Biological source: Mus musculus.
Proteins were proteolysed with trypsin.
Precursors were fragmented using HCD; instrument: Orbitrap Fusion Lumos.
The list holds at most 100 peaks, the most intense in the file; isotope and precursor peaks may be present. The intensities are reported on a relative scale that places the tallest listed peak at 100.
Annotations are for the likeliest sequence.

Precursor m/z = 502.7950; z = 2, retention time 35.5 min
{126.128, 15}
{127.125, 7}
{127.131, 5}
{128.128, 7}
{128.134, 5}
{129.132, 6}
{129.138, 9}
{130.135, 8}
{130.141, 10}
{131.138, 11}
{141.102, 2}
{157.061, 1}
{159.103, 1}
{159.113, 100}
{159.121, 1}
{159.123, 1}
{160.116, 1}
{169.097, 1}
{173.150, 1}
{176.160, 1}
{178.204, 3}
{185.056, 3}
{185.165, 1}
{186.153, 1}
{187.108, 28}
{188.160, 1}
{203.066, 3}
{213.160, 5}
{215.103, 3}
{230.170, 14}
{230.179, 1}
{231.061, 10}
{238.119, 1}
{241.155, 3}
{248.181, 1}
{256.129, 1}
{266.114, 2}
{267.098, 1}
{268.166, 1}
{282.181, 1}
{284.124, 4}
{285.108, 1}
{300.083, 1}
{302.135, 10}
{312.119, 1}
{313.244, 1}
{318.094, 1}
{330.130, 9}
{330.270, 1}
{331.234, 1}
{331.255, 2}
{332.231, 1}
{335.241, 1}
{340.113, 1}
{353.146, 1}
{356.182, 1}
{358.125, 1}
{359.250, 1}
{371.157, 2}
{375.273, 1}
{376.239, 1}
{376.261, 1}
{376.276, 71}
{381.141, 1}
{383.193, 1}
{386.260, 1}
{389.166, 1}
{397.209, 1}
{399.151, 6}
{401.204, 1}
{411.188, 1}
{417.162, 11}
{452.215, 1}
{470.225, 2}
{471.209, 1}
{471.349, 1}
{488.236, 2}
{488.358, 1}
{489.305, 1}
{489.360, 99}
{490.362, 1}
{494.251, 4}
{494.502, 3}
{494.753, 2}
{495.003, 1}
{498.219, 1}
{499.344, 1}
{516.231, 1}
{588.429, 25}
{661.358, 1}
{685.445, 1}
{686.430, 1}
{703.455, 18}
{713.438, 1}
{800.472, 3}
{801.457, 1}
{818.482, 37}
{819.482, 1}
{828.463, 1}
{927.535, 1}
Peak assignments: y(1)+ +K[TMT6plex] = 376.276, y(2)+ +I = 489.360, y(3)+ +V = 588.429, y(4)+ +D = 703.455, y(5)+ +D = 818.482, b(2)+ +SV = 187.108, b(3)+ +D = 302.135, b(4)+ +D = 417.162, b(5)+ +V = 516.231, y(1)-NH3+ = 359.250, y(2)-H2O+ = 471.349, y(4)-H2O+ = 685.445, y(4)-NH3+ = 686.430, y(5)-H2O+ = 800.472, y(5)-NH3+ = 801.457, b(2)-H2O+ = 169.097, b(3)-H2O+ = 284.124, b(4)-H2O+ = 399.151, b(5)-H2O+ = 498.219, a(2)+ = 159.113, a(4)+ = 389.166, a(5)+ = 488.236, int VI-CO = 185.165, int DD-CO = 203.066, int VI = 213.160, int VD = 215.103, int DD = 231.061, int VDD = 330.130, whole tag = 230.170, tag reporter = 126.128, tag reporter = 127.125, tag reporter = 127.131, tag reporter = 128.128, tag reporter = 128.134, tag reporter = 129.132, tag reporter = 129.138, tag reporter = 130.135, tag reporter = 130.141, tag reporter = 131.138, a(2)+ iso1 = 160.116, y(2)+ iso1 = 490.362, y(5)+ iso1 = 819.482
Sequence: SVDDVIK[TMT6plex]
Probability: 98%
Other contenders: none in contention
PTMs: a TMT 6/10/11-plex tag on K7
Formula: C41[13C]4H78N9[15N]O15
Precursor mass error: +0.2 ppm
Bond coverage: 5 of 6
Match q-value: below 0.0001
Protein: Aldehyde dehydrogenase 1A1 (Aldh1a1, P24549)
Organism: Mus musculus